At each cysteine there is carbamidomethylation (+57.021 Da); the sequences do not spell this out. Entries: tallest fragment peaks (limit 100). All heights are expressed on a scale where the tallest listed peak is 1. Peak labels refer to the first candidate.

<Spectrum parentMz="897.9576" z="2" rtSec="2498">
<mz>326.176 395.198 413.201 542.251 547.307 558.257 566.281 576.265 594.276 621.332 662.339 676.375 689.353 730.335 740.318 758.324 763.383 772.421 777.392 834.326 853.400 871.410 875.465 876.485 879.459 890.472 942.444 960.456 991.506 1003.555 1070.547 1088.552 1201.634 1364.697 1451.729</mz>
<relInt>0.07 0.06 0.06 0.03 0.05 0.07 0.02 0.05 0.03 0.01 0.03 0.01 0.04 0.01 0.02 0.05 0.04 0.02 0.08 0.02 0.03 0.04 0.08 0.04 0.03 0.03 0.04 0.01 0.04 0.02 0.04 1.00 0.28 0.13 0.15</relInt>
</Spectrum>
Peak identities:
y5: 547.307
y6 +D: 662.339
y7 +T: 763.383
y8 +L: 876.485
y9 +D: 991.506
y10 +P: 1088.552
y11 +L: 1201.634
y12 +Y: 1364.697
y13 +S: 1451.729
b5: 594.276
y10-H2O: 1070.547
b3-H2O: 326.176
b4-H2O: 413.201
b5-H2O: 576.265
b6-H2O: 689.353
a5: 566.281
PDLTD internal: 542.251
Putative IDs:
1. ETLSYLPDLTDSELAK	secure, 99%
Mass error: +4.0 ppm | Matched intensity: 76% | Bond coverage: 9 of 15 | Order taken from the database: E1-L3, S12-K16

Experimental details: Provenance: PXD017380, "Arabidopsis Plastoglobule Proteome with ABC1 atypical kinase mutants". Organism: Arabidopsis thaliana. Recorded for this sample: strain: Col-0; time: 2.5 weeks growth; medium: soil, 16 hour photoperiod. Digestion was done with trypsin. Instrument | Q Exactive.